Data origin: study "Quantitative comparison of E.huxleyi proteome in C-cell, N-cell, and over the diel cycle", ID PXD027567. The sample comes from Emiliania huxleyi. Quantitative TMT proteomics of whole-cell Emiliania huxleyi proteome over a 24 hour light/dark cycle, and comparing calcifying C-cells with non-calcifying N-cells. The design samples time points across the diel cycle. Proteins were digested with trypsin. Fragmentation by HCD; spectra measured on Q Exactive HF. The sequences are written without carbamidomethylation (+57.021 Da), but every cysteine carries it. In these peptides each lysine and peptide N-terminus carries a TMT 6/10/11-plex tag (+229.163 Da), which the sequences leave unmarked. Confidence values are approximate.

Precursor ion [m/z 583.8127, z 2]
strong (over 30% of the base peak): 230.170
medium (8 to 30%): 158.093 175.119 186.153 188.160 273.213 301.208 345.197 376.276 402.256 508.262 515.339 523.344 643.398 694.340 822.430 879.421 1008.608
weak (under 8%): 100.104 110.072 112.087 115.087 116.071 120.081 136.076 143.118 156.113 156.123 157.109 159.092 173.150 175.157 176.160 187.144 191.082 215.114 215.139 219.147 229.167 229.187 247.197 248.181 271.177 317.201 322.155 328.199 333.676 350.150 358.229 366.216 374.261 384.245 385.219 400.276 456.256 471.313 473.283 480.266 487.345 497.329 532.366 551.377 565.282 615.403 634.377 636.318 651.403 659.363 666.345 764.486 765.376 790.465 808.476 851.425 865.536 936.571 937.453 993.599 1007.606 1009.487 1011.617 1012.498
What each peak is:
* 175.119 = y1
* 473.283 = y5
* 659.363 = y6
* 822.430 = y7
* 345.197 = b1
* 508.262 = b2
* 694.340 = b3
* 765.376 = b4
* 879.421 = b6
* 157.109 = y1-H2O
* 158.093 = y1-NH3
* 271.177 = y2-NH3
* 328.199 = y3-NH3
* 385.219 = y4-NH3
* 456.256 = y5-NH3
* 317.201 = a1
* 480.266 = a2
* 666.345 = a3
* 851.425 = a6
* 112.087 = Imm-R-NH3
* 136.076 = Imm-Y
* 159.092 = Imm-W
* 230.170 = whole tag
Plausible peptides:
#1 DYWAGGLR (99%)
Chemical formula: C51[13C]4H80N13[15N]O14; Mass error: +2.2 ppm; Explained intensity: 44%; Cleavages seen: 6 of 7